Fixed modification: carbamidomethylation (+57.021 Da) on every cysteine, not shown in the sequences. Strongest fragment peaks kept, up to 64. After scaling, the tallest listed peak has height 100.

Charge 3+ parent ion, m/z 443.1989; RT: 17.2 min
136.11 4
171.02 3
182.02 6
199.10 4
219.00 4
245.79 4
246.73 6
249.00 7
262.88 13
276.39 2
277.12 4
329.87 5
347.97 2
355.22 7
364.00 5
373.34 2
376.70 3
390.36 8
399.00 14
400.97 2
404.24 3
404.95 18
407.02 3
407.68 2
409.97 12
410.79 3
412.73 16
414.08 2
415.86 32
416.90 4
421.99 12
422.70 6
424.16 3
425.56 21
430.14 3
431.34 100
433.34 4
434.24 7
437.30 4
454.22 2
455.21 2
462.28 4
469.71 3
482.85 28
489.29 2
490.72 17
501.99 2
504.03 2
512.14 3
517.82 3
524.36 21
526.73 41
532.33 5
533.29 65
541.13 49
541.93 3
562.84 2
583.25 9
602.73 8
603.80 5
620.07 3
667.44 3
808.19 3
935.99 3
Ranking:
#1 DMTGVGM(ox)MDAKR	0.70
#2 DMTGVGMM(ox)DAKR	0.20
Taxon: Trichococcus patagoniensis
Peaks accounted for, taking the likeliest candidate: 219.00 = a2, 399.00 = y11-H2O^3+, 404.95 = b4 or y11^3+, 412.73 = y7^2+, 462.28 = y8^2+, 489.29 = y4, 490.72 = y9^2+, 541.13 = y10^2+

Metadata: The origin of the sample is Trichococcus patagoniensis. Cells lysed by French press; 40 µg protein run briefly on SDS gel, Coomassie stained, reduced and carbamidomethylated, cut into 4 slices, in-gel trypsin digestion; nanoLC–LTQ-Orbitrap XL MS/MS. Conditions of this sample: strain: DSM 18806T; material: cells; treatment: growth at 30 °C; extract: French press lysate, in-gel tryptic digest; fraction: gel slice c. The proteins underwent trypsin digestion. Fragmentation used: CID. The fragment scans are low resolution (about ±0.5 m/z).